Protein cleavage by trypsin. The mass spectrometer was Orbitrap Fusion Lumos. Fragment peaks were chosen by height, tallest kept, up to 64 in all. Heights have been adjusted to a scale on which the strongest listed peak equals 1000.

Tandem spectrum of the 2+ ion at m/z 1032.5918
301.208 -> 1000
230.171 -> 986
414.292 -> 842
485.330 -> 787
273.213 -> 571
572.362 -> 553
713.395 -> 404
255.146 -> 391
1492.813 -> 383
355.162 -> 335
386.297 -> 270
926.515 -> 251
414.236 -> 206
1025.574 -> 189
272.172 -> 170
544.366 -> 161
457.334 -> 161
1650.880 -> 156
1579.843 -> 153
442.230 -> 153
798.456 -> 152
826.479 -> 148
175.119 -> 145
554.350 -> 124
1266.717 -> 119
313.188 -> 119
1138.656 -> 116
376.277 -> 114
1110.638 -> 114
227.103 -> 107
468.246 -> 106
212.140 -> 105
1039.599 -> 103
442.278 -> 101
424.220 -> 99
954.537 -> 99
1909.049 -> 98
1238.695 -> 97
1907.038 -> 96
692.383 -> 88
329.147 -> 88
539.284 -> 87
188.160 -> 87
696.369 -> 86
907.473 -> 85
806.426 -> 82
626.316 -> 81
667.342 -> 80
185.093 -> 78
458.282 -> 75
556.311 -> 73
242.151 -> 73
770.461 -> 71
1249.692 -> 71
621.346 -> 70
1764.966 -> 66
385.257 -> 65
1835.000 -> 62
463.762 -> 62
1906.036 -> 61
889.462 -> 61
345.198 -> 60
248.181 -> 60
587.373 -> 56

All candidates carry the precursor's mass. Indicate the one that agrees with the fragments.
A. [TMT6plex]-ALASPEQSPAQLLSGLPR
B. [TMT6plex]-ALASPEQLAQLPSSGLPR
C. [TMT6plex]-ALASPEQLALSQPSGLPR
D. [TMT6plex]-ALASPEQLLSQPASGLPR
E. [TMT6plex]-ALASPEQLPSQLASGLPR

B, namely [TMT6plex]-ALASPEQLAQLPSSGLPR.

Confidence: confident
Fragment ions: 175.119 is y1, 185.093 is internal-SP, 227.103 is internal-PE, 230.171 is cleaved tag, 242.151 is internal-QL, 255.146 is y2-NH3, 272.172 is y2, 273.213 is a1, 301.208 is b1, 313.188 is internal-QLA, 329.147 is internal-PSSG, 355.162 is internal-PEQ, 385.257 is y3, 386.297 is a2, 414.292 is b2, 442.230 is internal-EQLA, 442.278 is y4, 457.334 is a3, 468.246 is internal-PEQL, 485.330 is b3, 539.284 is internal-PEQLA, 544.366 is a4, 554.350 is b4-H2O, 572.362 is b4, 667.342 is internal-PEQLAQ, 696.369 is y7-NH3, 713.395 is y7, 770.461 is a6, 798.456 is b6, 826.479 is y8, 926.515 is b7, 954.537 is y9, 1025.574 is y10, 1039.599 is b8, 1110.638 is b9, 1138.656 is y11, 1238.695 is b10, 1249.692 is y12-NH3, 1266.717 is y12, 1492.813 is y14, 1579.843 is y15, 1650.880 is y16